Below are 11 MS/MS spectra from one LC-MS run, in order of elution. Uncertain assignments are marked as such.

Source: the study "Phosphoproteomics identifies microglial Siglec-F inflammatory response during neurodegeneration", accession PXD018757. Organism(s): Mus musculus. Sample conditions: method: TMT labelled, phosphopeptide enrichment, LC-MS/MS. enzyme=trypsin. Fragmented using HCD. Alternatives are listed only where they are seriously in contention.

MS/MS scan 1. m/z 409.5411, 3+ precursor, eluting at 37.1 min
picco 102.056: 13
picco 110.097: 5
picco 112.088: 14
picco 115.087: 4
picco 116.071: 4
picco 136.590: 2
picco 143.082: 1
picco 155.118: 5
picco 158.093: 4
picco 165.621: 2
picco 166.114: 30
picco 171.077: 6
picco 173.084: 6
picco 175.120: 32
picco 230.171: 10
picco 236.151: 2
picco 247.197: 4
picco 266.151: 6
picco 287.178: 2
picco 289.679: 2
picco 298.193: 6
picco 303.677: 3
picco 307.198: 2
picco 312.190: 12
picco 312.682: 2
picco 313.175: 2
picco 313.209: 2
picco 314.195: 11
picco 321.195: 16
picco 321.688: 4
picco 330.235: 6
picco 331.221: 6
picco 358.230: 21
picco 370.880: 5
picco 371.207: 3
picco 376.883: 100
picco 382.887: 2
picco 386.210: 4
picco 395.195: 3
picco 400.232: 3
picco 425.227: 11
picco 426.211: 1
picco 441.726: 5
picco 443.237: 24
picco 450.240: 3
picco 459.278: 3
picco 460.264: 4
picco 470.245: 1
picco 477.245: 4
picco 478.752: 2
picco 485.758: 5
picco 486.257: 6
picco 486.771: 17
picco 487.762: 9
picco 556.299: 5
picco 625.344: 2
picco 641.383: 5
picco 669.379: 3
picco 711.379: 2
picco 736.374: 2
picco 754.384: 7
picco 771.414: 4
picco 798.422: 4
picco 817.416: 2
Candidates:
- (tmt)-QES(ph)LERR: 95%
Modifications: a TMT 6/10/11-plex tag on the N-terminus and phosphorylation on S3
Error: -0.4 ppm
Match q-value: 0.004
Species: Mus musculus
Precursor neutral mass: 1225.601 Da
What each peak is:
  102.056 imm. E
  112.088 imm. R-NH3
  158.093 y1-NH3
  166.114 y2 2+
  175.120 y1
  230.171 whole tag
  287.178 y4 2+
  313.209 y2-H2O
  314.195 y2-NH3
  321.688 y5-H3PO4 2+
  330.235 a1
  331.221 y2
  358.230 b1
  376.883 p-H3PO4 3+
  386.210 y6-H3PO4 2+
  443.237 y3-NH3
  459.278 a2
  460.264 y3
  470.245 b2-NH3
  556.299 b3-H3PO4
  669.379 b4-H3PO4
  771.414 y6-H3PO4
  798.422 b5-H3PO4

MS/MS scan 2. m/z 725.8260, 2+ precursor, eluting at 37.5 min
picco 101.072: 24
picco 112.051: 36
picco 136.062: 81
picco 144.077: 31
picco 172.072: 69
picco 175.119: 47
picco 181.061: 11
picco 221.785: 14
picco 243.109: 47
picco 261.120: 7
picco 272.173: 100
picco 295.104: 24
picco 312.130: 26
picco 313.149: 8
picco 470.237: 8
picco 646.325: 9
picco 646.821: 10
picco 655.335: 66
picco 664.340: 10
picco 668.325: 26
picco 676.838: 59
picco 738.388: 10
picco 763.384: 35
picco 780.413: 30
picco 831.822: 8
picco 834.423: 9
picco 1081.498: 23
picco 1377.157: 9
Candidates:
- (tmt)-SALS(ph)IC(cam)AS(ph)PR: 25%
- (tmt)-S(ph)ALSIC(cam)AS(ph)PR: 25%
- none of these: 50%
Localization is not certain.
Precursor neutral mass: 1449.637 Da
What each peak is (best match):
  175.119 y1
  272.173 y2
  668.325 b4
  676.838 p-H3PO4 2+
  763.384 b5-H2O
  1081.498 b8-H3PO4

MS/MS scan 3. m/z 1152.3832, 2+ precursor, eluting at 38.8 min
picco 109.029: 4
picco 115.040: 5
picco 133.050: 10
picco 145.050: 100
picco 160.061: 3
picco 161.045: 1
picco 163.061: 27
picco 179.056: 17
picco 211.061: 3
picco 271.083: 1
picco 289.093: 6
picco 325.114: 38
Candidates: none found
Precursor neutral mass: 2302.752 Da

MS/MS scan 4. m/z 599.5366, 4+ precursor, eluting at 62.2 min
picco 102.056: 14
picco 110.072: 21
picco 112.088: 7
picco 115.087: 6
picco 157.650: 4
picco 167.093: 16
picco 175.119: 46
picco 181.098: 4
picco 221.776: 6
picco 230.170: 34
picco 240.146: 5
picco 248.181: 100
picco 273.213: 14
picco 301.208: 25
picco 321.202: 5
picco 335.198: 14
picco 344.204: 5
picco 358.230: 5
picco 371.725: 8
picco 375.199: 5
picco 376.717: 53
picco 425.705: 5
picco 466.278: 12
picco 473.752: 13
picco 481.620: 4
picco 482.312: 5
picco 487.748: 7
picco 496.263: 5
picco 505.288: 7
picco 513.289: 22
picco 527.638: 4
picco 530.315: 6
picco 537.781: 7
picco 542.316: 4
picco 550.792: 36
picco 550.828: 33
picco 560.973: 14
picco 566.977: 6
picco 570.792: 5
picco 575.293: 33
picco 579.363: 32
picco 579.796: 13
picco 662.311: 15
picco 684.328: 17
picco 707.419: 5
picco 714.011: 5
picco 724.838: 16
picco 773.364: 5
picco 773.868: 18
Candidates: unknown
Precursor neutral mass: 2394.117 Da

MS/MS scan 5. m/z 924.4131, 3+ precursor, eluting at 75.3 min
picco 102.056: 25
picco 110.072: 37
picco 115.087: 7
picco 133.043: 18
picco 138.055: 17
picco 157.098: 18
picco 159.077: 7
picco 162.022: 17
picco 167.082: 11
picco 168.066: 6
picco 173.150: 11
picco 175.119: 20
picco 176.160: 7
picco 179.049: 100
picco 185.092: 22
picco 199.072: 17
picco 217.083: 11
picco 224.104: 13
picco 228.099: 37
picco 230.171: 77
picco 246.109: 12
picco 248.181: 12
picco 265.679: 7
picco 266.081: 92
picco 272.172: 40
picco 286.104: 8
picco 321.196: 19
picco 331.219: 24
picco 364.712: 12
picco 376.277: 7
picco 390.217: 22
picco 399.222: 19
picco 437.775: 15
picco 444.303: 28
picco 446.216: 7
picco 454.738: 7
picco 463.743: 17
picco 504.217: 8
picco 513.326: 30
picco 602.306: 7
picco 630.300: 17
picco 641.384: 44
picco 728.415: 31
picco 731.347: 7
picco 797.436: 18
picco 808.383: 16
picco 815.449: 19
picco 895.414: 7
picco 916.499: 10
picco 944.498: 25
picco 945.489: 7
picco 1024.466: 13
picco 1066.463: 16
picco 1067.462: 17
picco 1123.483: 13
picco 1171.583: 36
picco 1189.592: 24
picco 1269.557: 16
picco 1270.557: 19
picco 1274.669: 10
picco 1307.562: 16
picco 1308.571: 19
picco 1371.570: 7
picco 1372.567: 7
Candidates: no confident match
Precursor neutral mass: 2770.217 Da

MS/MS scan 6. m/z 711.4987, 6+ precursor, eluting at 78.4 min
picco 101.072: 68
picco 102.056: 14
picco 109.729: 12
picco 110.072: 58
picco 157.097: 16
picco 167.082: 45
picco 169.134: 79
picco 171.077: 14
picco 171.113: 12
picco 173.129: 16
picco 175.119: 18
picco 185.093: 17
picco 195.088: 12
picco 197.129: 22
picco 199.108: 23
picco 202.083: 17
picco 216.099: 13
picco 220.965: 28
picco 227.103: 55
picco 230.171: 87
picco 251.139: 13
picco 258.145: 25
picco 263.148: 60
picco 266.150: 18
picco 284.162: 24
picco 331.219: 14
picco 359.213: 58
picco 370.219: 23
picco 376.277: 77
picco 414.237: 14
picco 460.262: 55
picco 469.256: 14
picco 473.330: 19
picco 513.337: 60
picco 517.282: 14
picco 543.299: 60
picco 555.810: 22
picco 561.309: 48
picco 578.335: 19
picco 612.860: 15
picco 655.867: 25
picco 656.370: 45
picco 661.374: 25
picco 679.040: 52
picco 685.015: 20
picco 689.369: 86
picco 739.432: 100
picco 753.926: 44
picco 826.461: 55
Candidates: unassigned
Precursor neutral mass: 4262.949 Da

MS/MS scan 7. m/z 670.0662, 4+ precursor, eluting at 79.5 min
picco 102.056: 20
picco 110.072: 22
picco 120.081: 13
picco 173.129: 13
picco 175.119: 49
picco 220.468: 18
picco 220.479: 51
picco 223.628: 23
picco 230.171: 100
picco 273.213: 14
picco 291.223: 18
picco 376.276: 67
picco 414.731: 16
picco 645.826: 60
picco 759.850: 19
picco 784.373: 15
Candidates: no confident match
Precursor neutral mass: 2676.236 Da

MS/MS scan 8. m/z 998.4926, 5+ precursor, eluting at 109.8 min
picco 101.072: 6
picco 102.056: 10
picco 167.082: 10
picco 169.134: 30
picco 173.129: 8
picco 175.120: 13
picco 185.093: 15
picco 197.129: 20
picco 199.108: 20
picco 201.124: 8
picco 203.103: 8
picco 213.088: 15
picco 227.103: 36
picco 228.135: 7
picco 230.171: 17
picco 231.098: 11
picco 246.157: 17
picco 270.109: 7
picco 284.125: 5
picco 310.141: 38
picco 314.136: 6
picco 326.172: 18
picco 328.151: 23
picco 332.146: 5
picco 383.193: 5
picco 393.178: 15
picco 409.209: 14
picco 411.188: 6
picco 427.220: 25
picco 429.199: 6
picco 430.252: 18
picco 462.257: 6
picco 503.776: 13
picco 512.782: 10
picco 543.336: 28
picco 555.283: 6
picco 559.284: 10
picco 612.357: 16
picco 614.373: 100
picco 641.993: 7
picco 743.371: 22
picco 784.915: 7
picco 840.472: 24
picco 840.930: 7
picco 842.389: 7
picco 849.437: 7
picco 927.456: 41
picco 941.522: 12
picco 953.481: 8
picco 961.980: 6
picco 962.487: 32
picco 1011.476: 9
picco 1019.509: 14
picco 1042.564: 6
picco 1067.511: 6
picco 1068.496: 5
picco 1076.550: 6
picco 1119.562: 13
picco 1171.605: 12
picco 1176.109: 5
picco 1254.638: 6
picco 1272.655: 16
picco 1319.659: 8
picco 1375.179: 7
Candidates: unknown
Precursor neutral mass: 4987.427 Da

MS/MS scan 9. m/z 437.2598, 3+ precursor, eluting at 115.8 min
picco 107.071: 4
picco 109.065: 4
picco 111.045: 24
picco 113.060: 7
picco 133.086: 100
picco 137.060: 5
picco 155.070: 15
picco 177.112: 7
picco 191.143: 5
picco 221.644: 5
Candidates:
- (tmt)-GGSRPSPGPIR: 60%
- none of these: 40%
Precursor neutral mass: 1308.758 Da
What each peak is:
  221.644 y4 2+

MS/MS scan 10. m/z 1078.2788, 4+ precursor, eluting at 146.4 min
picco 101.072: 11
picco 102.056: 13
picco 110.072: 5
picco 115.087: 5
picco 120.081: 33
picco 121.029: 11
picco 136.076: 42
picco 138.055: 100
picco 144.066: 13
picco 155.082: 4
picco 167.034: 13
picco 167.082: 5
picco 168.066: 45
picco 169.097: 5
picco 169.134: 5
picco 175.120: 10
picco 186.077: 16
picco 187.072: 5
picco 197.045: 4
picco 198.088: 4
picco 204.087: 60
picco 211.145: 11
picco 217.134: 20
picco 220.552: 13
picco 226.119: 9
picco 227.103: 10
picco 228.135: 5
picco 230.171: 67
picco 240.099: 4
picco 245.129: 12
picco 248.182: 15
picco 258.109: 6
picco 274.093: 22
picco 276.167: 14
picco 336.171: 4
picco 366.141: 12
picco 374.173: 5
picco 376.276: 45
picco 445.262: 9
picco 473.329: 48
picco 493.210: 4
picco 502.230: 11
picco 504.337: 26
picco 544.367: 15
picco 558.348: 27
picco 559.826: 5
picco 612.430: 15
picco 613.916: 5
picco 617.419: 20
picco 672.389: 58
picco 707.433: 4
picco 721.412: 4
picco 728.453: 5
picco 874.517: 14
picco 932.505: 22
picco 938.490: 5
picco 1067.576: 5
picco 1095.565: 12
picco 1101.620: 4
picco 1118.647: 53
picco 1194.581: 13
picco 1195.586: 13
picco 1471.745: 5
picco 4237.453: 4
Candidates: unidentified
Precursor neutral mass: 4309.086 Da

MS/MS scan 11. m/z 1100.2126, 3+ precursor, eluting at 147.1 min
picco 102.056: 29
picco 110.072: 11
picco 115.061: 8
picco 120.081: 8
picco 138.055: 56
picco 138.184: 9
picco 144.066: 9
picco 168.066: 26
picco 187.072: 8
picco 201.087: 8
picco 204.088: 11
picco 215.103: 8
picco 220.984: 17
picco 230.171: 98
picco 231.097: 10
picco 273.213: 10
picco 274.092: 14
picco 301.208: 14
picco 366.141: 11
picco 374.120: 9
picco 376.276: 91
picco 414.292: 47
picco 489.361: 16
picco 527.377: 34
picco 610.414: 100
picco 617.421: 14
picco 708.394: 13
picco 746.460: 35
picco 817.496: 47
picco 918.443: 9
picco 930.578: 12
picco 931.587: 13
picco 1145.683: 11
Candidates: no peptide assigned
Precursor neutral mass: 3297.616 Da